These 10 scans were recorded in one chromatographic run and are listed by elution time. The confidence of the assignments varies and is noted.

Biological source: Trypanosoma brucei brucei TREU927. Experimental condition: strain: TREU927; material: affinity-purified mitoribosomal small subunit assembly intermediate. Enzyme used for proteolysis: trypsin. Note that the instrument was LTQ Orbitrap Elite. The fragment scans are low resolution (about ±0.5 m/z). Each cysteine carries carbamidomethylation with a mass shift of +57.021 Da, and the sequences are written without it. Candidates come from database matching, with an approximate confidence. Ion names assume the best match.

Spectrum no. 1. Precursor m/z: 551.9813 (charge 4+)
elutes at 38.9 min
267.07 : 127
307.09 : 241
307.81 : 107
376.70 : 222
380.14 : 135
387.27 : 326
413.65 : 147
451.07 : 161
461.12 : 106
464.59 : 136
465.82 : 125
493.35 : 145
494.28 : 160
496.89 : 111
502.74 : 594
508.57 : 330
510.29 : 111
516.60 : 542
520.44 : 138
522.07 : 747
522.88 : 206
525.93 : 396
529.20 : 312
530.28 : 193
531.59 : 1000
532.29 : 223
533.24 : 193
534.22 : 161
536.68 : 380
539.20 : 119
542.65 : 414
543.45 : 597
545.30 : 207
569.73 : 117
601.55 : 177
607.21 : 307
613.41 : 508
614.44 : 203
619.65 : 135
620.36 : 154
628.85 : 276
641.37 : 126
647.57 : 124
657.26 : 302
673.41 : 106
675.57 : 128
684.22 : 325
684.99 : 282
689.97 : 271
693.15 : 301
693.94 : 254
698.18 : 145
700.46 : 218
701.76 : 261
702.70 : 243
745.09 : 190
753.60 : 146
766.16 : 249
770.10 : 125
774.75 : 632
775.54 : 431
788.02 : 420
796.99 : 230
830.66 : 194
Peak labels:
| m/z | ion |
|---|---|
| 387.27 | y3 +LVR |
| 613.41 | y5 +PE |
| 700.46 | y6 +S |
| 545.30 | y9(2+) +NFQ |
| 628.85 | y10(2+) +E[Cation:Ca] |
| 693.15 | y11(2+) +E |
| 774.75 | y12(2+) +Y |
| 267.07 | b2 +HE |
| 529.20 | b4 +MM |
| 657.26 | b5 +Q |
| 796.99 | b12(2+) |
| 380.14 | b3-H2O |
| 614.44 | y5 isotope |
Matches:
- HEMMQYEENFQSPELVR with a calcium ion in place of two protons (+37.947 Da); the site is not settled [0.90]
Measured neutral mass: 2203.896 Da

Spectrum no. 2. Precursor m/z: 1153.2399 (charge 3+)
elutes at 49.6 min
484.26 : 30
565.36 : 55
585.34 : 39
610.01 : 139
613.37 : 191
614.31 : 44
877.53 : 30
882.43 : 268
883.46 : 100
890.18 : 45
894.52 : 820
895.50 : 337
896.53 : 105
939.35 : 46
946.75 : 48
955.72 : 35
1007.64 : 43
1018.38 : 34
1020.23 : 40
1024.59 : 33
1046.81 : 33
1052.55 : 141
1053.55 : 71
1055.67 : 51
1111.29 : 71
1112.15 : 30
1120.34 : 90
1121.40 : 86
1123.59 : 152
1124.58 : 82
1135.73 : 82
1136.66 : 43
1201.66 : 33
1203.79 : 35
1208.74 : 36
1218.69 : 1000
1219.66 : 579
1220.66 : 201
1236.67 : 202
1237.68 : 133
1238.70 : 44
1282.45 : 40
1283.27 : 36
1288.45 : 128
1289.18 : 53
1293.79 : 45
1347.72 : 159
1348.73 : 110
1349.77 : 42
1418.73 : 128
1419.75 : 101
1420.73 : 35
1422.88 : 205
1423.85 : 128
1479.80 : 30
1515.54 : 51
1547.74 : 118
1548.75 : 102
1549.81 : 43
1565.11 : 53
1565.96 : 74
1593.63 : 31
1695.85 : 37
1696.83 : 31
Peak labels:
| m/z | ion |
|---|---|
| 565.36 | y5 |
| 894.52 | y8 +PTM |
| 1007.64 | y9 +I |
| 1218.69 | y11 +PN |
| 1347.72 | y12 +E |
| 1418.73 | y13 +A |
| 1547.74 | y14 +E |
| 1288.45 | y25(2+) |
| 484.26 | b4 |
| 613.37 | b5 +E |
| 882.43 | b8 +PGD |
| 939.35 | b9 +G |
| 1052.55 | b10 +I |
| 1123.59 | b11 +A |
| 1236.67 | b12 +L |
| 1293.79 | b13 +G |
| 1479.80 | b15 +EG |
| 1695.85 | b17 +SE |
| 955.72 | b19(2+) +TI |
| 1020.23 | b20(2+) +E |
| 1055.67 | b21(2+) +A |
| 1120.34 | b22(2+) +E |
| 877.53 | y8-NH3 |
| 1201.66 | y11-NH3 |
| 585.34 | a5 |
| 1024.59 | a10 |
| 610.01 | y11(2+) or b12-H2O(2+) |
| 1422.88 | y28(2+) or b14 |
| 614.31 | b5 isotope |
| 883.46 | b8 isotope |
| 895.50 | y8 isotope |
| 1053.55 | b10 isotope |
| 1124.58 | b11 isotope |
| 1219.66 | y11 isotope |
| 1237.68 | b12 isotope |
| 1348.73 | y12 isotope |
| 1419.75 | y13 isotope |
| 1548.75 | y14 isotope |
| 1696.83 | b17 isotope |
Matches:
- RVEVEPGDGIALGEGSETIEAEPNIPTMHVGPR at M+1 [0.40]
- RVEVEPGDGIALGEGSETIEAEPN[Deamidated]IPTMHVGPR [0.25]
Measured neutral mass: 3456.698 Da (M+1 peak)

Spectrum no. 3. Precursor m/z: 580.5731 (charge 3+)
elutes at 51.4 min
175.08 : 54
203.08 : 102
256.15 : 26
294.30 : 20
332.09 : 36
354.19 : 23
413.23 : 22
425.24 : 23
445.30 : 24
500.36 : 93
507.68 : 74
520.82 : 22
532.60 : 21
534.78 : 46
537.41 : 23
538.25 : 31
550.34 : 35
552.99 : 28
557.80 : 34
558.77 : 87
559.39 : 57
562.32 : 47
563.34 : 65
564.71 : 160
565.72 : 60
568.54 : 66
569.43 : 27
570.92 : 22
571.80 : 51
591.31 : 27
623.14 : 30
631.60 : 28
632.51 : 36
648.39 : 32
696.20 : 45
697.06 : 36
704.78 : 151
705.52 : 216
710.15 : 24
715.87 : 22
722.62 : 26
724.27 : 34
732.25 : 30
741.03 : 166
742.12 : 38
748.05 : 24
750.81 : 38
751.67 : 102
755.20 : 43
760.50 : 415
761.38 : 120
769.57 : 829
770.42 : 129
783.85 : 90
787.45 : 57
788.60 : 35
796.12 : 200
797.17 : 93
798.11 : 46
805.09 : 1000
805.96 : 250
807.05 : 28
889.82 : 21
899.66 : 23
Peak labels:
| m/z | ion |
|---|---|
| 445.30 | y4 |
| 559.39 | y5 +N |
| 500.36 | y8(2+) +CE[Cation:Ca]L |
| 557.80 | y9(2+) +D |
| 704.78 | y11(2+) +FF |
| 769.57 | y12(2+) +E |
| 805.09 | y13(2+) +A |
| 203.08 | b2 +MA |
| 332.09 | b3 +E |
| 741.03 | b12(2+) |
| 760.50 | y12-H2O(2+) |
| 175.08 | a2 |
Matches:
- MAEFFDCELNGQLK and a calcium ion in place of two protons (+37.947 Da), position not fixed by the fragments [0.90]
Measured neutral mass: 1738.697 Da

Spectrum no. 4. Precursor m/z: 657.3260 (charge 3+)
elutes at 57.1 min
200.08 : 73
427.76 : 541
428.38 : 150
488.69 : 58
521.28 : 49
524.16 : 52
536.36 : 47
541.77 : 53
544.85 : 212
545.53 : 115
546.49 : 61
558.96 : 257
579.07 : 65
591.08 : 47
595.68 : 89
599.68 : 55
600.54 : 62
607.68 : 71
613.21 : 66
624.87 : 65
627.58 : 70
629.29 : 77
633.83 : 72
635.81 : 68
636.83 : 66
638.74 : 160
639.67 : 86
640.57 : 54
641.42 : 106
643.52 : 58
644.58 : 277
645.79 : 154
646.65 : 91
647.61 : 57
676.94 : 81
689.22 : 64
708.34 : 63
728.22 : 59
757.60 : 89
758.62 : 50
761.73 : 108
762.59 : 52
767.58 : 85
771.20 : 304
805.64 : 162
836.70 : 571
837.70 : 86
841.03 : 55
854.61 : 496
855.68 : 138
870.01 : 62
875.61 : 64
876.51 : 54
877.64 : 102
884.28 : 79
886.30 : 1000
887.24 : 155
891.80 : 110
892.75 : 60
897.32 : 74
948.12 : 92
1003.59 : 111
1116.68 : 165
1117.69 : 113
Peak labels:
| m/z | ion |
|---|---|
| 545.53 | y4 |
| 644.58 | y5 +V |
| 757.60 | y6 +L |
| 854.61 | y7 +P |
| 427.76 | y7(2+) |
| 771.20 | y13(2+) |
| 836.70 | y14(2+) +M |
| 886.30 | y15(2+) +V |
| 1003.59 | b9 |
| 1116.68 | b10 +I |
| 558.96 | b10(2+) |
| 607.68 | b11(2+) +P |
| 627.58 | y5-NH3 |
| 758.62 | y6 isotope |
| 855.68 | y7 isotope |
| 1117.69 | b10 isotope |
Matches:
- AQVMSEDGYIPLVELQR + a sodium ion in place of a proton (+21.982 Da) (site open) [0.90]
Measured neutral mass: 1968.956 Da

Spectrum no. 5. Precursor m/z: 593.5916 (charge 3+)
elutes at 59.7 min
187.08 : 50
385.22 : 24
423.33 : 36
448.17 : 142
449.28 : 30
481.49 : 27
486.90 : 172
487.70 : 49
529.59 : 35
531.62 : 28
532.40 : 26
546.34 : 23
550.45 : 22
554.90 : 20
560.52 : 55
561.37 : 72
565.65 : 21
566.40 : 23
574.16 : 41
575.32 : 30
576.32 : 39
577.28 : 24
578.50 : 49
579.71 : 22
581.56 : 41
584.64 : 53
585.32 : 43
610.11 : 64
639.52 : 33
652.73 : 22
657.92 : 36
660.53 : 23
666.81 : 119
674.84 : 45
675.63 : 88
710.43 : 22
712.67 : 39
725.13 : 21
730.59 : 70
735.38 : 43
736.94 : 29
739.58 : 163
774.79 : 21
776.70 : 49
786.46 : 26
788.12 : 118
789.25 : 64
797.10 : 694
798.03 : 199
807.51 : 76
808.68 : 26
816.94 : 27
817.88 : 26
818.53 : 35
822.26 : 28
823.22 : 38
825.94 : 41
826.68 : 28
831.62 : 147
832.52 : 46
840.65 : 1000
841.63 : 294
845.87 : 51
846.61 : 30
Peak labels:
| m/z | ion |
|---|---|
| 448.17 | y4 |
| 561.37 | y5 +I |
| 660.53 | y6 +V |
| 807.51 | y7 +F |
| 739.58 | y13(2+) |
| 797.10 | y14(2+) +D |
| 840.65 | y15(2+) +S |
| 486.90 | b9(2+) |
| 831.62 | y15-H2O(2+) |
| 788.12 | y14-H2O(2+) or b14(2+) |
| 449.28 | y4 isotope |
| 808.68 | y7 isotope |
Matches:
- VSDEAMGEDFVIPFGK plus a calcium ion in place of two protons (+37.947 Da), site not determined [0.90]
Measured neutral mass: 1777.753 Da

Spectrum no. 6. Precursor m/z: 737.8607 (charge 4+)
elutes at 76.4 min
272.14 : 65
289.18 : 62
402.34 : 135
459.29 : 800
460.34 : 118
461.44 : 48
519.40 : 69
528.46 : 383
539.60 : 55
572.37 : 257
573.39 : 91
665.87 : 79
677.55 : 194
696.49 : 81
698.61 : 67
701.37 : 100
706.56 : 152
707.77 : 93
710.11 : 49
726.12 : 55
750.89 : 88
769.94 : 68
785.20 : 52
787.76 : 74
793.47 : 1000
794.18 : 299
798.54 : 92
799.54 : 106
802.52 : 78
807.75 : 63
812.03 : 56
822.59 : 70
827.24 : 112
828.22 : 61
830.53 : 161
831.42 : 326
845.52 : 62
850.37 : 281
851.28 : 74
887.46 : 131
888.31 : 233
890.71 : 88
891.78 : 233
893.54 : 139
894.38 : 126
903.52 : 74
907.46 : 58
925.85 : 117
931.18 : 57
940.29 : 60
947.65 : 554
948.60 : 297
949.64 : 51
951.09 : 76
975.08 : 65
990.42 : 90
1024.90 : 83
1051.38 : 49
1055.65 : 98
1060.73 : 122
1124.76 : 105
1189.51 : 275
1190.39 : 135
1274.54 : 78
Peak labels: -
Matches: none found
Measured neutral mass: 2947.414 Da

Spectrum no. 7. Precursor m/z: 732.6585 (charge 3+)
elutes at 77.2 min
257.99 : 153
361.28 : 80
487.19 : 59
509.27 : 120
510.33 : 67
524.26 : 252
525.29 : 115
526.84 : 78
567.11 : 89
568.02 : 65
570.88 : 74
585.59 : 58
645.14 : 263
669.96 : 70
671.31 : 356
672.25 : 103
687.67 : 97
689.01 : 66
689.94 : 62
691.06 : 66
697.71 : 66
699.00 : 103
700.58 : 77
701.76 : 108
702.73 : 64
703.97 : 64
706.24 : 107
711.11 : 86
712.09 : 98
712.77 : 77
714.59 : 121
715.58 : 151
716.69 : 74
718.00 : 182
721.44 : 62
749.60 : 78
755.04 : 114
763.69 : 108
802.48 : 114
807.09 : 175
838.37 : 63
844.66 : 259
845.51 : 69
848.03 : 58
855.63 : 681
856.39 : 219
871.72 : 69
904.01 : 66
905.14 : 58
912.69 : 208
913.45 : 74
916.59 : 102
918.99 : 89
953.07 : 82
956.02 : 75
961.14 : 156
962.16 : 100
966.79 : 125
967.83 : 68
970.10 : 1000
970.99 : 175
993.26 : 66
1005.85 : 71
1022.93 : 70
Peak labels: -
Matches: unknown
Measured neutral mass: 2194.954 Da

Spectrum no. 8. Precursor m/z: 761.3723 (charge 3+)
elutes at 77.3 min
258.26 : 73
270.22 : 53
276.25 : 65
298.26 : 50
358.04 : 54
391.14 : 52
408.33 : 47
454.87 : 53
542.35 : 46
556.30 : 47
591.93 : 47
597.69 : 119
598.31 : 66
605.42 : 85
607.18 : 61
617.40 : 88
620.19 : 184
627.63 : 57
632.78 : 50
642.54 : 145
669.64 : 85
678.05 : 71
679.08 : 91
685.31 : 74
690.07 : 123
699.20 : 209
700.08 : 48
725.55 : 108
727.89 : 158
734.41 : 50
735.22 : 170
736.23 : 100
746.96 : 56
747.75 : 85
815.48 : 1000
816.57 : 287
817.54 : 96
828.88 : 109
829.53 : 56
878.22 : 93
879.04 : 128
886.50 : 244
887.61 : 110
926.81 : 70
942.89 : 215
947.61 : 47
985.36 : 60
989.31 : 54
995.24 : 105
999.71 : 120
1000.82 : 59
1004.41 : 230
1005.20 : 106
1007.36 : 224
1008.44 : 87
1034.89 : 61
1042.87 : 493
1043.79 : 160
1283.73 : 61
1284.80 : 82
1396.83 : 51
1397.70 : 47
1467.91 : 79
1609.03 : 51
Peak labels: -
Matches: unknown
Measured neutral mass: 2281.095 Da

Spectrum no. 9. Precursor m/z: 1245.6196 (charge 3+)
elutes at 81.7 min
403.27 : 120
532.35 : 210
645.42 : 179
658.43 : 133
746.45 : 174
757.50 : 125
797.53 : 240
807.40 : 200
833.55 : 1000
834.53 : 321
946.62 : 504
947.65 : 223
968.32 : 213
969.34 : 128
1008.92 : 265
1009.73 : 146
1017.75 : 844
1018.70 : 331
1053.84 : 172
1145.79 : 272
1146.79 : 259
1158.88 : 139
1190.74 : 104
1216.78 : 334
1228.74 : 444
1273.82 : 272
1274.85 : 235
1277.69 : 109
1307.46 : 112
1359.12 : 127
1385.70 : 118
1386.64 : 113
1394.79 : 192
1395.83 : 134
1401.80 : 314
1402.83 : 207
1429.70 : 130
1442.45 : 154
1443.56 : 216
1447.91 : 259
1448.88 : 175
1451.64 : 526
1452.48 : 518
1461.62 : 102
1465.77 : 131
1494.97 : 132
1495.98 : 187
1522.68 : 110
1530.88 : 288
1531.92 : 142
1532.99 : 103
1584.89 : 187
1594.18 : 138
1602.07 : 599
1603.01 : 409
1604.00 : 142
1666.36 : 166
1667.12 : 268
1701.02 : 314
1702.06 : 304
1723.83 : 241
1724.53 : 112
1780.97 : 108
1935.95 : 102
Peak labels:
| m/z | ion |
|---|---|
| 403.27 | y3 +LDR |
| 532.35 | y4 +E |
| 645.42 | y5 +L |
| 746.45 | y6 +T |
| 833.55 | y7 +S |
| 946.62 | y8 +L |
| 1145.79 | y10 +QA |
| 1273.82 | y11 +Q |
| 1401.80 | y12 +Q |
| 1530.88 | y13 +E |
| 1701.02 | y15 +VA |
| 1228.74 | y23(2+) |
| 807.40 | b6 |
| 1190.74 | b11 |
| 1277.69 | b12 +S |
| 1447.91 | b14 +AV |
| 968.32 | b19(2+) |
| 1359.12 | b26(2+) |
| 1394.79 | b27(2+) +A |
| 1451.64 | b28(2+) +L |
| 1494.97 | b29(2+) +S |
| 1666.36 | b32(2+) +TLE |
| 1584.89 | y14-NH3 |
| 1442.45 | b28-H2O(2+) |
| 1017.75 | y9 or b20(2+) |
| 1602.07 | b31(2+) or y14 |
| 834.53 | y7 isotope |
| 947.65 | y8 isotope |
| 1274.85 | y11 isotope |
| 1402.83 | y12 isotope |
| 1448.88 | b14 isotope |
| 1531.92 | y13 isotope |
| 1702.06 | y15 isotope |
Matches:
- ADRWYN[Deamidated]GVGGLSAVSEEAAVVAEQQQALSTLELDR at M+1 [0.85]
Modifications: deamidation on N6; Formula: C160H253N45O58; Calculated mass: 3732.8231 Da; Measured neutral mass: 3733.837 Da (M+1 peak)

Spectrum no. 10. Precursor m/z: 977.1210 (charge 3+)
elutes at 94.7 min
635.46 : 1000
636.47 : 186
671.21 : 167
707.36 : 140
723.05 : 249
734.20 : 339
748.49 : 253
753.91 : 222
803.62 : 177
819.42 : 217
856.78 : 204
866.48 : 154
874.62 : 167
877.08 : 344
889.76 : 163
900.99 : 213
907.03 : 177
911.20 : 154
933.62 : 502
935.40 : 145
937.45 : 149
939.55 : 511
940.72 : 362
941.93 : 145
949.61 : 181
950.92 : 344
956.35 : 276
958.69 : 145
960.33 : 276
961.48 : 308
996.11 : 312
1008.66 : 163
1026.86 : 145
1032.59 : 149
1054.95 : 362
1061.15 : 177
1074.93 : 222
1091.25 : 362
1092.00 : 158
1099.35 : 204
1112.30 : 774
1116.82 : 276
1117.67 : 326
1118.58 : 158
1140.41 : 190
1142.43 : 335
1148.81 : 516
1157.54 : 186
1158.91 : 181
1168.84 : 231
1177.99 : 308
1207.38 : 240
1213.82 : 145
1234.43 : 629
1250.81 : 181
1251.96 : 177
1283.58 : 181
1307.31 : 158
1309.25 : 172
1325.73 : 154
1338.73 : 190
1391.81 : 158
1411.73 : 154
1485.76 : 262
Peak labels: -
Matches: unidentified
Measured neutral mass: 2928.341 Da